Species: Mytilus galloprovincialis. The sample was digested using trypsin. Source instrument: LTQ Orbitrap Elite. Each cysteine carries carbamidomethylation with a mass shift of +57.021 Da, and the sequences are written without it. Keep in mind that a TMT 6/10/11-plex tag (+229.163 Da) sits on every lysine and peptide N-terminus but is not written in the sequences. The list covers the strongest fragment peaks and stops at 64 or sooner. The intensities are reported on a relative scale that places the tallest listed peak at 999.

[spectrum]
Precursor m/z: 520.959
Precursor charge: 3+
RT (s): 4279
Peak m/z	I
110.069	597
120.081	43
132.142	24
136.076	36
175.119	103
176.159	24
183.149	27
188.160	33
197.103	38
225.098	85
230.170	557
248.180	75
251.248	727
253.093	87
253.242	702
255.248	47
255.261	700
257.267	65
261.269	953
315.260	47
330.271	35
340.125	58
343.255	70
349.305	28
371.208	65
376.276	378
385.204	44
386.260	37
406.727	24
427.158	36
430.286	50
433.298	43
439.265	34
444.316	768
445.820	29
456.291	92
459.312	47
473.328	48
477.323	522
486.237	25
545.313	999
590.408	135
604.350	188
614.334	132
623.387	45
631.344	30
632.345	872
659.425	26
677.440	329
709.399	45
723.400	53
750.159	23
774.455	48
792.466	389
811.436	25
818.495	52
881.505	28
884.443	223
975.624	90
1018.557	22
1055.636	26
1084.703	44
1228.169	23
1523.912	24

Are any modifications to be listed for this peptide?
No modifications to list.

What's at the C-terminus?
Lysine, written K.

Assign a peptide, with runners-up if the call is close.
LSDSHDSLTK (99%)

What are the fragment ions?
376.28 = y1 | 477.32 = y2 | 590.41 = y3 | 677.44 = y4 | 792.47 = y5 | 343.26 = b1 | 430.29 = b2 | 545.31 = b3 | 632.35 = b4 | 385.20 = b5++ | 486.24 = b7++ | 459.31 = y2-H2O | 659.43 = y4-H2O | 774.46 = y5-H2O | 614.33 = b4-H2O | 315.26 = a1 | 604.35 = a4 | 197.10 = int. SH-CO | 225.10 = int. SH | 253.09 = int. HD | 340.13 = int. DSH | 427.16 = int. SDSH | 230.17 = tag ion

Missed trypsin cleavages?
Missed cleavages: none.

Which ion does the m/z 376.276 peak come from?
The signal at m/z 376.276 corresponds to y1, namely the last residue (K), charge 1+.

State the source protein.
DUF4795 domain-containing protein (MGAL_10B048926, A0A8B6G5Q9), residues 135 to 144.

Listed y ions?
y1, y2, y3, y4 and y5.